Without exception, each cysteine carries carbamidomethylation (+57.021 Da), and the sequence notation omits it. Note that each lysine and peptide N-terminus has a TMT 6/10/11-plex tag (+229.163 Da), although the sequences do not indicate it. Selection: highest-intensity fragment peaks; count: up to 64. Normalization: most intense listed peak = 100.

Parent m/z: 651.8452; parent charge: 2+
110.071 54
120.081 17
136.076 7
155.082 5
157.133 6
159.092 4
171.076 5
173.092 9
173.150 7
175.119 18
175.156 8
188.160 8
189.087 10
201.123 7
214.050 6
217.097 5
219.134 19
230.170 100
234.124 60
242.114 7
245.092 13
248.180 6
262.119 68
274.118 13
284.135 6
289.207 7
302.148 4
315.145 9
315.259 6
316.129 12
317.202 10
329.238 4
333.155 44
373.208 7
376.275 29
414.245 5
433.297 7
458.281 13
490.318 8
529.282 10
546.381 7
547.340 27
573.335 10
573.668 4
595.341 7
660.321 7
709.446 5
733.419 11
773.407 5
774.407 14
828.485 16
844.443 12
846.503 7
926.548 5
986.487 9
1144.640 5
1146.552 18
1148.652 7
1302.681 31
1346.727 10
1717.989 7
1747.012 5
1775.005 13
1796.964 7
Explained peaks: y1 (175.119); y6 (774.407); y8 (986.487); b1 (317.202); b3 (529.282); b4 (660.321); b5 (773.407); b6 (844.443); a1 (289.207); parent (1302.681); imm H (110.071); imm F (120.081); whole tag (230.170)
Suggested sequence: SPDMLAHFR
ID confidence: confident
Elemental formula: C55[13C]4H92N15[15N]O15S
Theoretical neutral mass: 1301.6753 Da
Mass error: +0.4 ppm
Explained intensity: 33%
Cleavages seen: 6 of 8

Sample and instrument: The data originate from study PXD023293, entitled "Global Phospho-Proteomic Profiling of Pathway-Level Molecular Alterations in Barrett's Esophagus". Sample organism: Homo sapiens. The digestion used trypsin. Acquisition was done on Q Exactive HF-X. Charge deconvolution was applied to those fragments whose charge was readable.